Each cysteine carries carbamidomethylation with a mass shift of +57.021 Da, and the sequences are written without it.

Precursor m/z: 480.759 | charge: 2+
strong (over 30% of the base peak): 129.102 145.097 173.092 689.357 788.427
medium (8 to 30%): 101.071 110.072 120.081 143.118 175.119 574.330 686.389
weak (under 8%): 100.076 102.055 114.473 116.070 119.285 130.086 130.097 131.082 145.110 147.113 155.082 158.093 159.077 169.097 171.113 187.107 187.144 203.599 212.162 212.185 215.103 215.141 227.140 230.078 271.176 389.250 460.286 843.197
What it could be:
1) TAVDNATIR (very high)
Modifications: none; Chemical formula: C39H69N13O15; Monoisotopic mass: 959.5036 Da; Backbone bonds with an ion: 6 of 8; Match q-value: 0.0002; Source protein: Peroxiredoxin (H16_B2239, Q0JZ03); Position in protein: 122-130; Observed mass: 959.503 Da; Residues whose order the peaks leave open: T1-A2, T7-I8
Interpreted peaks: 145.097 -> a2+ | 173.092 -> b2+ | 689.357 -> y6+ | 788.427 -> y7+ | 574.330 -> y5+ | 175.119 -> y1+ | 143.118 -> int AV-CO | 389.250 -> y3+ | 158.093 -> y1-NH3+ | 215.103 -> int VD | 187.144 -> int TI-CO | 460.286 -> y4+ | 271.176 -> y2-NH3+ | 187.107 -> int VD-CO | 171.113 -> int AV | 155.082 -> b2-H2O+ | 230.078 -> int DN | 215.141 -> int TI

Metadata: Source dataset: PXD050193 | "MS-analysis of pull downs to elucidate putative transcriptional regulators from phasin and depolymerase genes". The sample was obtained from Cupriavidus necator H16. Proteolysis: trypsin. MS used: Q Exactive HF. Peaks come from MaxQuant's processed lists, in which most multiply charged fragments are given as 1+.